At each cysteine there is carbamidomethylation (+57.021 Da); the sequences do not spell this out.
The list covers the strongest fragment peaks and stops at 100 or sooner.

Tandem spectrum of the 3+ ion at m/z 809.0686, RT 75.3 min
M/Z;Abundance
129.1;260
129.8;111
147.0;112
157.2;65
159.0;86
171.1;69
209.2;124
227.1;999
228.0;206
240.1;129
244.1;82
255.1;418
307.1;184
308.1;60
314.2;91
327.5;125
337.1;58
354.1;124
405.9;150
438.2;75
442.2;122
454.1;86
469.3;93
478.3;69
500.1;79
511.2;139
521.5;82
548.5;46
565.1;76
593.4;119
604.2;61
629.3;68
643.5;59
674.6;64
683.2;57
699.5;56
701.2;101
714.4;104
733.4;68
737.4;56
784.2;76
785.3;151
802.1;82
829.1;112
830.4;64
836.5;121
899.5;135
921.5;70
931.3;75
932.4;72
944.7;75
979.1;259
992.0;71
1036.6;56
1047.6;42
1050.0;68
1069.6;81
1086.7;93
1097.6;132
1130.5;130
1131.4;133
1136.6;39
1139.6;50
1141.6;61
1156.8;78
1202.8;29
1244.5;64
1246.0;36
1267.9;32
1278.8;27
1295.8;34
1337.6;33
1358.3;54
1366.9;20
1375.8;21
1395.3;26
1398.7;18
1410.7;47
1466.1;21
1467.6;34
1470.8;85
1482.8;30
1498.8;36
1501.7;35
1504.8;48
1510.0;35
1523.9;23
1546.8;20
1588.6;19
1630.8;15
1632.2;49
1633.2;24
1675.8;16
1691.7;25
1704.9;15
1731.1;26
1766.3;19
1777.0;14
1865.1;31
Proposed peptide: (+26.02)-EVVDPTKCNLLAEKQYGFCK, fairly high, 90%
Mods: an acetaldehyde adduct on the N-terminus
Mass error: +0.9 ppm
Intensity explained: 42%
Bond coverage: 11 of 19
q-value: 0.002
Protein's organism: Bos taurus
Observed mass: 2424.184 Da
Order taken from the database: E1-V2, P5-K7, A12-Y16
What each peak is: y1-H2O 129.1, y1 147.0, a2 227.1, b2 255.1, y2 307.1, b3 354.1, y3 454.1, b4 or b8-H2O^2+ 469.3, b8^2+ 478.3, y4 511.2, y6-H2O 784.2, y6-NH3 785.3, y15-H2O^2+ 921.5, y16^2+ 979.1, y17^2+ 1036.6, b9 1069.6, y9 1130.5, b19-H2O^2+ or b19-NH3^2+ 1131.4, y12 1470.8, y13 1630.8

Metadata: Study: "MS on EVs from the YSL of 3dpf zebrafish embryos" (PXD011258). The sample derives from Danio rerio. Digestion enzyme: trypsin. Instrument and fragmentation method: LTQ Orbitrap, HCD. Fragments were measured at unit resolution, so match them within 0.5 m/z.